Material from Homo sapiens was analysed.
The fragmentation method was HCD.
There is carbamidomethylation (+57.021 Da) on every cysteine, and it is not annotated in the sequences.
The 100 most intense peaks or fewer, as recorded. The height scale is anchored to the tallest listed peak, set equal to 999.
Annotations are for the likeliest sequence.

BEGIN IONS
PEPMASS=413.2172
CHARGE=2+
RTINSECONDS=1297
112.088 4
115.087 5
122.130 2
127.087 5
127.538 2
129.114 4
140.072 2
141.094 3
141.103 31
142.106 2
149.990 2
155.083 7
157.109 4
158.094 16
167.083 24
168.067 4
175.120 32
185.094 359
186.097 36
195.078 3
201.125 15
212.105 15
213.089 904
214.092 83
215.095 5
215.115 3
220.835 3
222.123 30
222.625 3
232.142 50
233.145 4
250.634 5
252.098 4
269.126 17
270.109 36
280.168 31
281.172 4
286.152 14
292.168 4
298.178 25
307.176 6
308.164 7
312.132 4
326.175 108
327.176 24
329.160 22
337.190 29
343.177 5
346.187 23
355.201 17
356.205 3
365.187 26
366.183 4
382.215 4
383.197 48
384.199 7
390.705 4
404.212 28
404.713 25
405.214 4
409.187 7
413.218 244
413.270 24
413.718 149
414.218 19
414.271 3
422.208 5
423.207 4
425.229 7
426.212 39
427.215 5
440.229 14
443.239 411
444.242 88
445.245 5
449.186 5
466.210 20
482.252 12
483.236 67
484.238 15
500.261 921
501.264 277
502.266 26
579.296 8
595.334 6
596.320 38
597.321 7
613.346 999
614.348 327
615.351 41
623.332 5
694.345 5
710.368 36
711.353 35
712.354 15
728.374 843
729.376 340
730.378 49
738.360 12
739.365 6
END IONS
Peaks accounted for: y1 175.120; y2 232.142; y3 346.187; y4 443.239; y4 2+ 222.123; y5 500.261; y5 2+ 250.634; y6 613.346; y6 2+ 307.176; y7 728.374; b2 213.089; b3 326.175; b4 383.197; y1-H2O 157.109; y1-NH3 158.094; y2-NH3 215.115; y3-NH3 329.160; y4-H2O 425.229; y4-NH3 426.212; y5-NH3 483.236; y6-NH3 596.320; y7-H2O 710.368; y7-NH3 711.353; b2-H2O 195.078; b3-H2O 308.164; b4-H2O 365.187; a2 185.094; a3 298.178; a4 355.201; prec-H2O 2+ 404.212; prec 2+ 413.218; internal GP-CO 127.087; internal GP 155.083; internal PN 212.105; internal GPN 269.126; internal LGPN 382.215; imm(R-NH3) 112.088; imm(R) 129.114; a2 iso1 186.097; b2 iso1 214.092; b2 iso2 215.095; y4 2+ iso1 222.625; y2 iso1 233.145; b3 iso1 327.176; a4 iso1 356.205; b4 iso1 384.199; prec-H2O 2+ iso1 404.713; prec-H2O 2+ iso2 405.214; prec 2+ iso1 413.718; prec 2+ iso2 414.218; y4-NH3 iso1 427.215; y4 iso1 444.242; y4 iso2 445.245; y5-NH3 iso1 484.238; y5 iso1 501.264; y5 iso2 502.266; y6-NH3 iso1 597.321; y6 iso1 614.348; y6 iso2 615.351; y7-NH3 iso1 712.354; y7 iso1 729.376; y7 iso2 730.378
Matches:
#1 PDLGPNGR	firm
Formula: C34H56N12O12; Intensity explained: 95%